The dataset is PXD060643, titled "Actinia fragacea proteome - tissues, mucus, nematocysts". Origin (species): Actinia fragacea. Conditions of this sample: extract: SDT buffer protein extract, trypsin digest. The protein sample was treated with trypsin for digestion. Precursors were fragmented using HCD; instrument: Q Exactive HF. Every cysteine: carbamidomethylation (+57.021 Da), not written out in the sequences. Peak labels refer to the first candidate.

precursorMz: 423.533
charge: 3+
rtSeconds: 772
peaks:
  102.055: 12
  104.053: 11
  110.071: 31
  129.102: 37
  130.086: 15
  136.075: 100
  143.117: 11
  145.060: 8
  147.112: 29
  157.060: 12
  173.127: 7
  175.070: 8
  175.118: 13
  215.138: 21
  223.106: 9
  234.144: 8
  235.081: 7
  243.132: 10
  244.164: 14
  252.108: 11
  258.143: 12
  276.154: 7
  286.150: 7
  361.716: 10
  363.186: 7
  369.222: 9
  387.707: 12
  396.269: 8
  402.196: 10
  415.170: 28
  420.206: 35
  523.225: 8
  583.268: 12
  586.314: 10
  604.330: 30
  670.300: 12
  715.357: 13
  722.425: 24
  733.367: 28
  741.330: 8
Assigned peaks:
imm. Y 136.075
y1-H2O 129.102
y4 420.206
imm. H 110.071
y1 147.112
b3 415.170
y1-NH3 130.086
imm. E 102.055
y6 670.300
y2-H2O 258.143
y5 583.268
internal-NH 252.108
y4-H2O 402.196
y7 741.330
internal-GS 145.060
y2 276.154
y3 363.186
Candidate sequences:
  YNHIASYGSEK (99%)
Mods: none | Elemental formula: C56H81N15O19 | Theoretical neutral mass: 1267.5833 Da | Share of listed intensity explained: 56% | Backbone bonds with an ion: 8 of 10 | Precursor neutral mass: 1267.577 Da